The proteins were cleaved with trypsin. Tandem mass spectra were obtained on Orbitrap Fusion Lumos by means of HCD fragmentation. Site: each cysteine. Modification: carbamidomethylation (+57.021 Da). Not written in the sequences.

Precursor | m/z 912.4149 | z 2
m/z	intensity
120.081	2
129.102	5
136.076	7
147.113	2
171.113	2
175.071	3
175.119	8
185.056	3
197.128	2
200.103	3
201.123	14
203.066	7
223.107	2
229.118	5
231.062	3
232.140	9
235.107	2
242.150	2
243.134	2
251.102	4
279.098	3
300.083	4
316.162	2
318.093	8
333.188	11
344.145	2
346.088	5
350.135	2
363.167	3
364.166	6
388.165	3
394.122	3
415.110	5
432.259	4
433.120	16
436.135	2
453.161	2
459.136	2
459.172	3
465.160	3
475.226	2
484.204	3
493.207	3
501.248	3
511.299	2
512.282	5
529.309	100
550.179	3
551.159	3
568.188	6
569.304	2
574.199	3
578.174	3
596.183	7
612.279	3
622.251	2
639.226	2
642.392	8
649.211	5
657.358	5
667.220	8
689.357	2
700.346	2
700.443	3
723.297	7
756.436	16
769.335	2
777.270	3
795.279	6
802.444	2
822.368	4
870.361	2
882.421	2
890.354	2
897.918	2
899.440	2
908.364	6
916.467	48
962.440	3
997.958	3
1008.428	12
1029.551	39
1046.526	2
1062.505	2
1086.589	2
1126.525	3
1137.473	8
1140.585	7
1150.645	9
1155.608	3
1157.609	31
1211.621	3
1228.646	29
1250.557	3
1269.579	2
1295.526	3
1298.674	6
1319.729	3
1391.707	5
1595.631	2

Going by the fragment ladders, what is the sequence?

The 2+ precursor ion, m/z 912.4149, has neutral mass 1822.815 Da.

Series: y; read from: C-terminus; start: water plus a proton (19.018):
y1 175.119: +156.101 = R
y2 232.140: +57.021 = G
y3 333.188: +101.048 = T
y4 432.259: +99.071 = V
y5 529.309: +97.050 = P
y6 642.392: +113.083 = L/I
y7 756.436: +114.044 = N
y8 916.467: +160.031 = C(+57.02)
y9 1029.551: +113.084 = L/I
y10 1157.609: +128.058 = Q
y11 1228.646: +71.037 = A
y12 1391.707: +163.061 = Y
Remaining mass between the last y ion and MH+: 432.12 = a gap of unknown composition

b ions in order from the N-terminus, measured from a proton (1.007):
b2 203.066: +202.059 = perhaps A + M, or D + S (order unknown)
b3 318.093: +115.027 = D
b4 433.120: +115.027 = D
b5 596.183: +163.063 = Y
b6 667.220: +71.037 = A
b7 795.279: +128.059 = Q
b8 908.364: +113.085 = L/I
b? 1295.526: +387.162 = a gap of unknown composition

Reading, N- to C-terminus: (202.059 Da)DDYAQLCNLPVTGR (unresolved stretches are given as masses). Leu and Ile weigh the same, so both are written L.

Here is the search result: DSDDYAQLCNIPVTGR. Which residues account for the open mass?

- DS: calculated 202.059, observed 202.059
Its calculated mass is 1822.816 Da, and the precursor gives 1822.815.

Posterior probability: 0.99
Assigned peaks: 136.076 Y immonium; 175.071 a2; 175.119 y1; 185.056 b2-H2O; 197.128 int PV; 200.103 int AQ; 201.123 int VT; 203.066 b2; 231.062 int DD; 232.140 y2; 235.107 int YA; 242.150 int QL; 251.102 int DY-CO; 279.098 int DY; 300.083 b3-H2O; 316.162 y3-NH3; 318.093 b3; 333.188 y3; 350.135 int DYA; 363.167 int YAQ; 388.165 int LCN; 394.122 int DDY; 415.110 b4-H2O; 432.259 y4; 433.120 b4; 465.160 int DDYA; 501.248 int LCNI; 511.299 y5-H2O; 512.282 y5-NH3; 529.309 y5; 568.188 a5; 578.174 b5-H2O; 596.183 b5; 639.226 a6; 642.392 y6; 649.211 b6-H2O; 667.220 b6; 756.436 y7; 777.270 b7-H2O; 795.279 b7; 890.354 b8-H2O; 899.440 y8-NH3; 908.364 b8; 916.467 y8; 1029.551 y9; 1140.585 y10-NH3; 1157.609 y10; 1211.621 y11-NH3; 1228.646 y11; 1295.526 b11; 1391.707 y12
Apparently also in the isolation window: DIDDDLEGEVTEECGK/2 at m/z 912.38, with 147.113 y1; 229.118 b2; 344.145 b3; 364.166 y3; 459.172 b4; 493.207 y4; 574.199 b5; 622.251 y5; 723.297 y6; 822.368 y7; 1008.428 y9; 1137.473 y10; 1250.557 y11; 1595.631 y14